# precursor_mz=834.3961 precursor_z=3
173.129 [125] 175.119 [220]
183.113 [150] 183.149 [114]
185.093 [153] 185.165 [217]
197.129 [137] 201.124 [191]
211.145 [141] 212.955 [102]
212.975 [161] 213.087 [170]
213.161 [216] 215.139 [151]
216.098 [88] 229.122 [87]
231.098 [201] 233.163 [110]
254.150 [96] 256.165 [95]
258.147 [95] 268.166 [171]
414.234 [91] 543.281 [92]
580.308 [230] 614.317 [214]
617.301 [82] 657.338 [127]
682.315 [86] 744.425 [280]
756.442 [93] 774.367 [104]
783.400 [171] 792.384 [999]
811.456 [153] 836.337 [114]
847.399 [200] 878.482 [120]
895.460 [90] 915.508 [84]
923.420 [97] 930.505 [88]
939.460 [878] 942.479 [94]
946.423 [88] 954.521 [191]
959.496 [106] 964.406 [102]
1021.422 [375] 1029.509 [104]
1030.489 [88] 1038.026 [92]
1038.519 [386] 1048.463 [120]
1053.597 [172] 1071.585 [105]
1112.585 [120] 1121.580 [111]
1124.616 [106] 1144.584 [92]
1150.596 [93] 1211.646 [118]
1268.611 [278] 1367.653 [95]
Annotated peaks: 173.129 VT-CO internal, 183.113 VT-H2O internal, 185.093 PD-CO internal, 185.165 LV-CO internal, 197.129 b2-H2O, 201.124 VT internal, 213.087 PD internal, 213.161 LV internal, 215.139 b2, 231.098 TE internal, 258.147 y2-NH3, 268.166 b3-H2O, 414.234 b4, 543.281 b5, 580.308 y5, 614.317 b6, 774.367 y7-H2O, 792.384 y7, 836.337 b8, 939.460 y8, 964.406 b9, 1021.422 b10, 1038.519 y9, 1268.611 y11
Candidate: LTAQEAC(triox)AQGLVTEVFPDGTFQK
Est. probability: 0.85
Precursor error: -5.1 ppm; Bonds covered: 12 of 22; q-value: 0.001; Measured neutral mass: 2500.166 Da; Residues the ladder does not order: L1-T2, A3-Q4, C7-A8, L11-V12, T13-E14, P17-D18, G19-K23

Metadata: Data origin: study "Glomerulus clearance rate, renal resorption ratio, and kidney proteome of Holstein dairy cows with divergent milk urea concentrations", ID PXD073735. Species: Bos taurus. The digesting enzyme was trypsin. Acquired on Q Exactive HF.